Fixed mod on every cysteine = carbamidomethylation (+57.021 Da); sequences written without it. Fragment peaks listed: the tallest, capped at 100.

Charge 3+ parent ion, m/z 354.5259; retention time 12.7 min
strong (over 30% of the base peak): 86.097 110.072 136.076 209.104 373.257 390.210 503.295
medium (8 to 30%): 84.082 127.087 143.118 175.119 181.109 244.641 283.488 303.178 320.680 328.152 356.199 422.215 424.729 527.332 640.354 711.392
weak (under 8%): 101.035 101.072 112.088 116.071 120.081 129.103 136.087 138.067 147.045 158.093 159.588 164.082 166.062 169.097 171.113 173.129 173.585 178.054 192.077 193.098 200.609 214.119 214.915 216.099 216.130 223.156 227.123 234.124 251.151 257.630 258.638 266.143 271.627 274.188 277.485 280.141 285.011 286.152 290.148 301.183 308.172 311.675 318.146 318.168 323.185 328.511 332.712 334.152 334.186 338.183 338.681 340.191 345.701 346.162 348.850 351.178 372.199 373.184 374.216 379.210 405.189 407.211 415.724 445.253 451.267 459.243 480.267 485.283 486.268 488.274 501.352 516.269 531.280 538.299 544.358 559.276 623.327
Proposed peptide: (carb)-GLHAHLSQR
Posterior probability: 0.85
PTMs: carbamylation on the N-terminus | Formula: C44H72N18O13 | Calculated monoisotopic mass: 1060.5526 Da | Precursor mass error: +3.1 ppm | Organism: Candidatus Nitrospira | Observed mass: 1060.556 Da
Assignments: 86.097 -> imm. L/I, 101.035 -> b1, 101.072 -> imm. Q, 110.072 -> imm. H, 112.088 -> imm. R-NH3, 158.093 -> y1-NH3, 175.119 -> y1, 181.109 -> internal HA-CO, 209.104 -> internal HA, 214.119 -> b2, 216.099 -> internal SQ, 223.156 -> internal LH-CO, 251.151 -> internal LH, 280.141 -> b5++, 283.488 -> y7+++, 286.152 -> y2-NH3, 303.178 -> y2, 311.675 -> y5-H2O++, 320.680 -> y5++, 323.185 -> a3, 338.183 -> internal HLS, 346.162 -> internal HAH, 348.850 -> p-NH3+++, 351.178 -> b3, 356.199 -> y6++, 372.199 -> y3-H2O, 373.184 -> y3-NH3, 390.210 -> y3, 415.724 -> y7-H2O++, 422.215 -> b4, 424.729 -> y7++, 485.283 -> y4-H2O, 486.268 -> y4-NH3, 503.295 -> y4, 531.280 -> a5, 559.276 -> b5, 623.327 -> y5-NH3, 640.354 -> y5, 711.392 -> y6

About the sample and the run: Species: Candidatus Nitrospira inopinata. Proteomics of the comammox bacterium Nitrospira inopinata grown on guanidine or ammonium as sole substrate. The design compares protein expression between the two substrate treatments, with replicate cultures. The protease here was trypsin. Run on Q Exactive HF, fragmented with HCD.